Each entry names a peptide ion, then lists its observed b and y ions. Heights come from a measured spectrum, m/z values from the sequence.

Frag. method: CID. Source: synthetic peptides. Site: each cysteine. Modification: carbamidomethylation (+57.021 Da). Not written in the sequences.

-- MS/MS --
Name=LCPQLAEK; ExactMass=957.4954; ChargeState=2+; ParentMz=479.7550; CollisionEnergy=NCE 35
# mass/charge;RelativeIntensity;Ion
147.113;6;y1
274.122;314;b2
276.155;5;y2
343.198;18;y6^2
347.193;7;y3
371.175;21;b3
423.213;44;y7^2
460.277;9;y4
499.233;3;b4
588.335;6;y5
612.317;6;b5
683.354;5;b6
685.388;999;y6
812.397;13;b7
845.419;5;y7

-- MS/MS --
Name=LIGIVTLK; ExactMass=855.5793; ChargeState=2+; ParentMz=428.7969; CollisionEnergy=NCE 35
# mass/charge;RelativeIntensity;Ion
147.113;20;y1
227.175;279;b2
260.197;21;y2
284.197;13;b3
361.245;11;y3
372.255;8;y7^2
397.281;23;b4
460.313;49;y4
496.349;7;b5
573.397;12;y5
597.397;3;b6
630.419;999;y6
710.481;4;b7
743.503;25;y7

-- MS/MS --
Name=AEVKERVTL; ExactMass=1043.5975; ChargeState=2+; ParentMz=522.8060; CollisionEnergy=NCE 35
# mass/charge;RelativeIntensity;Ion
201.087;133;b2
214.629;1;b4^2
233.150;41;y2
279.150;1;b5^2
300.155;36;b3
332.218;3;y3
357.201;130;b6^2
373.232;139;y6^2
422.766;999;y7^2
428.250;10;b4
457.259;100;b8^2
487.287;25;y8^2
488.319;120;y4
557.293;32;b5
617.362;448;y5
713.394;79;b6
745.457;314;y6
812.462;62;b7
844.525;146;y7
913.510;7;b8
973.568;2;y8

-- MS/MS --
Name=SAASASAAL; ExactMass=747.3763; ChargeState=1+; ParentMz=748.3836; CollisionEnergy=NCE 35
# mass/charge;RelativeIntensity;Ion
230.114;8;b3
274.176;1;y3
317.146;15;b4
361.208;18;y4
388.183;127;b5
432.245;30;y5
475.215;88;b6
519.277;89;y6
546.252;506;b7
590.314;80;y7
617.289;999;b8
661.352;1;y8

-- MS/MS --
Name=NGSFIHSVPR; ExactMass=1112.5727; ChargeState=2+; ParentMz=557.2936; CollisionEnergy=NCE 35
# mass/charge;RelativeIntensity;Ion
172.072;26;b2
175.119;26;y1
259.104;49;b3
272.172;282;y2
298.169;93;y5^2
354.711;43;y6^2
371.240;192;y3
372.177;28;b7^2
406.172;66;b4
421.711;1;b8^2
428.245;173;y7^2
458.272;574;y4
470.238;11;b9^2
471.761;285;y8^2
500.272;224;y9^2
519.256;70;b5
595.331;999;y5
656.315;283;b6
708.415;393;y6
743.347;119;b7
842.416;174;b8
855.484;266;y7
939.468;20;b9
942.516;50;y8
999.537;6;y9

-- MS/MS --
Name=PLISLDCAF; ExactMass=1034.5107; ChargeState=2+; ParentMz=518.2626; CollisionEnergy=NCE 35
# mass/charge;RelativeIntensity;Ion
166.086;336;y1
211.144;197;b2
237.123;101;y2
324.228;457;b3
397.154;446;y3
411.260;139;b4
512.181;225;y4
524.344;107;b5
625.265;85;y5
639.371;514;b6
712.297;556;y6
799.402;154;b7
825.381;19;y7
870.439;999;b8

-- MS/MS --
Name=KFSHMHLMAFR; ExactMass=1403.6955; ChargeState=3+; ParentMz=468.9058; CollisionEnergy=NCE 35
# mass/charge;RelativeIntensity;Ion
175.119;89;y1
182.105;6;b3^2
197.116;24;y3^2
250.634;5;b4^2
276.171;28;b2
316.155;6;b5^2
319.178;21;y5^2
322.187;49;y2
363.203;26;b3
384.684;102;b6^2
387.708;146;y6^2
393.224;121;y3
441.226;188;b7^2
453.228;144;y7^2
500.262;50;b4
506.746;39;b8^2
521.757;117;y8^2
524.265;247;y4
542.265;32;b9^2
565.273;340;y9^2
615.799;10;b10^2
631.302;46;b5
637.349;260;y5
638.808;999;y10^2
768.361;22;b6
774.408;49;y6
881.445;2;b7
905.448;27;y7
1042.507;1;y8

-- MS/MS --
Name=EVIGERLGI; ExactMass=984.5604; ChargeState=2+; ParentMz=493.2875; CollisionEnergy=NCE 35
# mass/charge;RelativeIntensity;Ion
189.123;112;y2
229.118;201;b2
294.179;1;y5^2
302.207;146;y3
322.690;7;y6^2
342.202;88;b3
379.232;999;y7^2
399.224;21;b4
399.229;21;b7^2
427.740;67;b8^2
428.766;24;y8^2
458.309;774;y4
528.266;23;b5
587.351;108;y5
644.373;839;y6
684.367;27;b6
757.457;436;y7
797.452;40;b7
854.473;32;b8
856.525;1;y8

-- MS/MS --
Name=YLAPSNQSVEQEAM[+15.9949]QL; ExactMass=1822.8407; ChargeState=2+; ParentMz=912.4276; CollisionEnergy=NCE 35
# mass/charge;RelativeIntensity;Ion
260.160;25;y2
277.155;84;b2
348.192;264;b3
407.196;142;y3
445.245;14;b4
478.233;140;y4
532.277;42;b5
607.276;133;y5
646.320;84;b6
735.334;317;y6
774.378;277;b7
861.410;100;b8
864.377;999;y7
960.479;765;b9
963.445;121;y8
1050.477;247;y9
1089.521;329;b10
1178.536;109;y10
1217.580;333;b11
1292.579;77;y11
1346.622;335;b12
1379.611;8;y12
1417.659;278;b13
1476.663;540;y13
1547.701;36;y14
1564.695;240;b14

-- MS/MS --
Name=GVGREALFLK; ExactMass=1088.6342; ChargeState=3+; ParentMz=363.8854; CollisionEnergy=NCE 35
# mass/charge;RelativeIntensity;Ion
147.113;1;y1
157.097;58;b2
185.614;1;b4^2
204.136;2;y3^2
214.119;2;b3
250.135;2;b5^2
260.197;9;y2
260.678;9;y4^2
285.653;12;b6^2
296.197;2;y5^2
342.195;25;b7^2
370.220;1;b4
407.265;30;y3
415.730;3;b8^2
438.769;1;y7^2
467.279;999;y8^2
472.272;1;b9^2
499.262;2;b5
516.814;7;y9^2
520.349;16;y4
570.299;3;b6
591.386;2;y5
683.383;1;b7
720.429;1;y6
830.452;1;b8

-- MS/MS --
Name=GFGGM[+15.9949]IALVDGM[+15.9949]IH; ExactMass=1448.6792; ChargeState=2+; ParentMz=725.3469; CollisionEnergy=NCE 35
# mass/charge;RelativeIntensity;Ion
262.119;18;b3
269.161;18;y2
319.140;13;b4
416.196;35;y3
466.175;102;b5
473.218;350;y4
492.763;2;y9^2
566.280;54;y10^2
579.260;253;b6
588.245;999;y5
594.791;37;y11^2
623.302;159;y12^2
650.297;319;b7
687.313;928;y6
763.381;443;b8
800.397;812;y7
862.449;602;b9
871.434;991;y8
977.476;227;b10
984.518;339;y9
1034.498;20;b11
1131.554;31;y10
1181.533;27;b12
1188.575;19;y11
1245.597;42;y12
1294.617;78;b13

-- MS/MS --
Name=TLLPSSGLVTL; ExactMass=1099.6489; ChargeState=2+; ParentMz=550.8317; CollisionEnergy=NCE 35
# mass/charge;RelativeIntensity;Ion
215.139;293;b2
233.150;397;y2
328.223;386;b3
332.218;70;y3
425.276;32;b4
445.302;24;y4
502.324;87;y5
512.308;161;b5
589.356;103;y6
599.340;89;b6
676.388;41;y7
769.445;175;b8
773.440;999;y8
868.514;705;b9
886.524;40;y9
969.562;239;b10
999.608;2;y10

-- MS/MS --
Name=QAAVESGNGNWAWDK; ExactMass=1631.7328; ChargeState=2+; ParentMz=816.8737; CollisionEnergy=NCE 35
# mass/charge;RelativeIntensity;Ion
262.140;135;y2
271.140;54;b3
370.208;127;b4
438.704;13;y7^2
448.219;303;y3
499.251;115;b5
519.256;420;y4
524.236;15;y9^2
586.283;69;b6
632.273;90;y11^2
643.305;46;b7
681.807;112;y12^2
705.336;241;y5
717.326;76;y13^2
752.844;51;y14^2
757.348;90;b8
819.378;9;y6
876.400;362;y7
928.412;31;b10
990.443;238;y8
1047.464;550;y9
1114.491;72;b11
1134.496;999;y10
1185.528;144;b12
1263.539;902;y11
1362.607;211;y12
1371.608;97;b13
1433.644;129;y13
1486.635;73;b14

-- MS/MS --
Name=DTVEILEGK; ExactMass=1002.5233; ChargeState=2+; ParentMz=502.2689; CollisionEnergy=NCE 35
# mass/charge;RelativeIntensity;Ion
147.113;9;y1
204.134;148;y2
217.082;202;b2
280.176;11;y5^2
316.150;91;b3
333.177;328;y3
344.697;6;y6^2
394.232;185;y7^2
445.193;234;b4
446.261;420;y4
558.277;197;b5
559.345;436;y5
671.361;244;b6
688.388;999;y6
787.456;719;y7
800.404;170;b7
857.425;22;b8
888.504;2;y8